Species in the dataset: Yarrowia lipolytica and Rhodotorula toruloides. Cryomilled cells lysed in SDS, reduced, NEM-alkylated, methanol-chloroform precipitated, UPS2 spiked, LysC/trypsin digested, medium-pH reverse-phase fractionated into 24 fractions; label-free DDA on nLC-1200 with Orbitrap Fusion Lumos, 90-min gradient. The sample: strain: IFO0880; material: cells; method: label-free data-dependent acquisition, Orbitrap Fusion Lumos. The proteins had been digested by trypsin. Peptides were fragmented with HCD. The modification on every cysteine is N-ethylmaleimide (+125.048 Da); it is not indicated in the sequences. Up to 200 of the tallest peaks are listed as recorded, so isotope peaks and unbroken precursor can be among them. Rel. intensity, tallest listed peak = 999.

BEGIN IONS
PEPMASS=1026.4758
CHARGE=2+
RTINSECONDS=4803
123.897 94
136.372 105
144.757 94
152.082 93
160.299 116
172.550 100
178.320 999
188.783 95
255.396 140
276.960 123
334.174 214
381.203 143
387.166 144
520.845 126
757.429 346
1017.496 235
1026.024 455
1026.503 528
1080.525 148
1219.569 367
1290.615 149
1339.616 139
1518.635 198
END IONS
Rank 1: LYGLSCASDEMPSPVVMK (90%)
Modifications: only the fixed ones | Theoretical neutral mass: 2050.9414 Da | Precursor error: -2.1 ppm | Explained intensity: 29% | Cleavages seen: 6 of 17 | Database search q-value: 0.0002 | Neutral mass: 2050.937 Da | Residues whose order the peaks leave open: L1-G3, L4-S5, S8-D9, E10-M11, P12-K18
Peak assignments:
334.17	b3
757.43	y7
1017.50	y9
1219.57	y11
1290.62	y12
1518.64	y13